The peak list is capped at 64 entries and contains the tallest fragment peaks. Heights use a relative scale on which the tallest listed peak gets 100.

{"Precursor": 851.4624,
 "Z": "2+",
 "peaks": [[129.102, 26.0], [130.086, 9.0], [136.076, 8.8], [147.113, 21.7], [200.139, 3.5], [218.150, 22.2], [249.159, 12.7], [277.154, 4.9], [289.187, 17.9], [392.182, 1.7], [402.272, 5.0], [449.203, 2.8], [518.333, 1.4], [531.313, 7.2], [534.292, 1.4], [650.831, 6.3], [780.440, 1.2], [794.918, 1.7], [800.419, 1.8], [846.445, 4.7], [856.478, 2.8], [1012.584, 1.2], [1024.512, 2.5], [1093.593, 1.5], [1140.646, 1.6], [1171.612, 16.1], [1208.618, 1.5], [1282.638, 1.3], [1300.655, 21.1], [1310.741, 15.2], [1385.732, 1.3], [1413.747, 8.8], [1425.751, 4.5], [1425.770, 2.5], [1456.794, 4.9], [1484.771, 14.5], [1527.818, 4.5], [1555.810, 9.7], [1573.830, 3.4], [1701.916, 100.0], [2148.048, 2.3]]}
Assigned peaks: 147.113 (y1), 218.150 (y2), 289.187 (y3), 402.272 (y4), 531.313 (y5), 856.478 (y8), 1012.584 (y9), 1140.646 (y10), 1310.741 (y12), 1425.770 (y13), 794.918 (y14(2+)), 277.154 (b2), 392.182 (b3), 449.203 (b4), 846.445 (b7), 1171.612 (b10), 1300.655 (b11), 650.831 (b11(2+)), 1413.747 (b12), 1484.771 (b13), 1555.810 (b14), 129.102 (y1-18), 130.086 (y1-17), 200.139 (y2-18), 1282.638 (b11-18), 249.159 (a2), 1527.818 (a14), 1701.916 (precursor), 136.076 (immonium Y)
What it could be:
1) IYDGIQRPLDEIAAK	confident, 99%
Precursor mass error: +0.3 ppm | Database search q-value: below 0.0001 | Protein: A-type ATP synthase subunit A (atpA, A0A060HN08) | Protein positions: 84-98 | Organism: Nitrososphaera viennensis | Order not shown by the fragments: P8-D10

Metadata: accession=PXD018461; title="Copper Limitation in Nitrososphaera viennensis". Source species: Nitrososphaera viennensis EN76. Conditions of this sample: strain: EN76; material: cells; treatment: copper limitation (TETA chelator); time: 13 days; extract: TRIzol protein extract. The digestion used trypsin. Instrument | Q Exactive Plus. The software merged each recognised isotope cluster into one peak at charge 1.